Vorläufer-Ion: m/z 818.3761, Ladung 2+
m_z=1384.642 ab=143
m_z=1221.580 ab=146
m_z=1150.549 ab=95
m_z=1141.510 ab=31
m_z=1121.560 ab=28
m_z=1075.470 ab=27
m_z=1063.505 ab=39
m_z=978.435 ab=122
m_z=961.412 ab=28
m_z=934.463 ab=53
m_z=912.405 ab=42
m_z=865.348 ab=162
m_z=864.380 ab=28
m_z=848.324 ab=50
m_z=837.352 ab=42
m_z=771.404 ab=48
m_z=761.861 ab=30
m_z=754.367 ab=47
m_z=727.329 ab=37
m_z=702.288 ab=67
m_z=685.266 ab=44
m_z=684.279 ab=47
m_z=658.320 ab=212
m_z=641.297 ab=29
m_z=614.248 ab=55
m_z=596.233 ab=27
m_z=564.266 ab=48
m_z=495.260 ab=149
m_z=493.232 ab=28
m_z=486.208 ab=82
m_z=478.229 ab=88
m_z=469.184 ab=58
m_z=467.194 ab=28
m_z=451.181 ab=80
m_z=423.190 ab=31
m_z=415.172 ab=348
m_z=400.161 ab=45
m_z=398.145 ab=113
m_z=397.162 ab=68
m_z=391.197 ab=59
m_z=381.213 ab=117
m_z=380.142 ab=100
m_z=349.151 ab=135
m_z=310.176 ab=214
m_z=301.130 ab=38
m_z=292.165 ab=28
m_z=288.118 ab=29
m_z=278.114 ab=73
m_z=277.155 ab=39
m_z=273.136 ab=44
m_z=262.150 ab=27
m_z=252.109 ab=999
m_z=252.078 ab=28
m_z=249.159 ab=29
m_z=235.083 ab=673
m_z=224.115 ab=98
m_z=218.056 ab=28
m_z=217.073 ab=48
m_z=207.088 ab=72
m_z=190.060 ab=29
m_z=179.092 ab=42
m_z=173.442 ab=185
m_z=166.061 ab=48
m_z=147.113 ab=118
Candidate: NHYASEYIYNAYK (0.99)
Modified residues: none; Molecular formula: C76H102N18O23; Monoisotopic mass: 1634.7365 Da; Intensity explained: 83%; Neutral mass: 1634.738 Da; Order taken from the database: N1-H2
Peaks accounted for: b2 (252.109); b2-NH3 (235.083); b3 (415.172); y2 (310.176); y5 (658.320); b7 (865.348); y4 (495.260); y10 (1221.580); y11 (1384.642); int. YNA (349.151); b8 (978.435); y1 (147.113); y3 (381.213); b3-NH3 (398.145); int. SEY (380.142); a2 (224.115); y9 (1150.549); y4-NH3 (478.229); b4 (486.208); int. YASE (451.181); int. YN (278.114); b3-H2O (397.162); b6 (702.288); int. IYN (391.197); b4-NH3 (469.184); y7 (934.463); b7-NH3 (848.324); y6 (771.404); b6-H2O (684.279); int. HY-CO (273.136); a7 (837.352); y8 (1063.505); int. YI (277.155); int. HY (301.130); y5-NH3 (641.297); int. YI-CO (249.159); int. ASE (288.118); y2-H2O (292.165); b8-NH3 (961.412); int. SEYI (493.232)

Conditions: Biological source: Clostridioides difficile 630. Bait RNAs coupled to adaptor-biotin streptavidin Dynabeads M-270; lysate applied, washed, eluted with LDS sample buffer; LC-MS/MS on Orbitrap Fusion. Recorded for this sample: strain: 630; material: cell lysate; extract: RNA-bait pull-down eluate (streptavidin beads). Proteolytic enzyme: trypsin. Instrument and fragmentation method: Orbitrap Fusion, HCD.